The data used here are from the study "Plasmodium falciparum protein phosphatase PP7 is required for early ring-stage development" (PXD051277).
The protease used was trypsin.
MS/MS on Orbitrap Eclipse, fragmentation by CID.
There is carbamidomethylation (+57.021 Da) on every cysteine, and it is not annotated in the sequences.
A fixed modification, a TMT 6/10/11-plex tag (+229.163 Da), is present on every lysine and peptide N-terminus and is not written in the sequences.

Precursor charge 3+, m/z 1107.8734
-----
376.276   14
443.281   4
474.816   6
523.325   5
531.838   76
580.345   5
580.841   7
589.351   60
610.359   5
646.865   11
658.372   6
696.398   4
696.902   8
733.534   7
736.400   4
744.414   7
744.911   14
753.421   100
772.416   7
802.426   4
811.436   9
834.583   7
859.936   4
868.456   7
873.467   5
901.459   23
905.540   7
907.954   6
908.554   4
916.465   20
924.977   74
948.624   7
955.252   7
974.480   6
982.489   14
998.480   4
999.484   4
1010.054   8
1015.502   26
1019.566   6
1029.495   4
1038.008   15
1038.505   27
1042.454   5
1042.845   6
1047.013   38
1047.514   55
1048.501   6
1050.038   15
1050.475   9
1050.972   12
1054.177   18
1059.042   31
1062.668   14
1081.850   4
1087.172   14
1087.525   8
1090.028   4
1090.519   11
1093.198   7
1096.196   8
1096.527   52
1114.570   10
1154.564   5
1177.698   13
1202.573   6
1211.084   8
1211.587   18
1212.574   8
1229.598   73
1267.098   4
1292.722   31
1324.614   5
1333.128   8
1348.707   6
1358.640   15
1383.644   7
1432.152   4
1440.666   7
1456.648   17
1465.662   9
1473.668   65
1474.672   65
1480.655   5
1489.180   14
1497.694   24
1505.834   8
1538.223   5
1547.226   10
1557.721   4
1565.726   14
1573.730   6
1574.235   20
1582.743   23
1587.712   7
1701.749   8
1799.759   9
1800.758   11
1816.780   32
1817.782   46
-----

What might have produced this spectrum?
VNNTNENVDEDNNDNVDDNNTKK
Chance of being right: 0.99

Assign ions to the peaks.
376.276: y1
733.534: y2
834.583: y3
948.624: y4
474.816: y4(2+)
1062.668: y5
531.838: y5(2+)
1177.698: y6
589.351: y6(2+)
1292.722: y7
646.865: y7(2+)
696.398: y8(2+)
1505.834: y9
753.421: y9(2+)
924.977: y12(2+)
982.489: y13(2+)
1047.013: y14(2+)
1211.084: y17(2+)
443.281: b2
658.372: b4
772.416: b5
901.459: b6
1015.502: b7
1114.570: b8
1229.598: b9
1358.640: b10
1473.668: b11
1587.712: b12
1701.749: b13
1816.780: b14
523.325: y5-NH3(2+)
580.345: y6-H2O(2+)
580.841: y6-NH3(2+)
744.414: y9-H2O(2+)
744.911: y9-NH3(2+)
802.426: y10-NH3(2+)
916.465: y12-NH3(2+)
1038.008: y14-H2O(2+)
1038.505: y14-NH3(2+)
1202.573: y17-NH3(2+)
1267.098: y18-NH3(2+)
998.480: b7-NH3
1211.587: b9-H2O
1212.574: b9-NH3
1456.648: b11-NH3
1799.759: b14-NH3
873.467: a6
999.484: b7-NH3 M+1
1047.514: y14(2+) M+1
1474.672: b11 M+1
1800.758: b14-NH3 M+1
1817.782: b14 M+1

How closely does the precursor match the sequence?
The theoretical value, m/z 1107.8727, yields a relative error of +0.7 ppm.

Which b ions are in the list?
b2, b4, b5, b6, b7, b8, b9, b10, b11, b12, b13 and b14.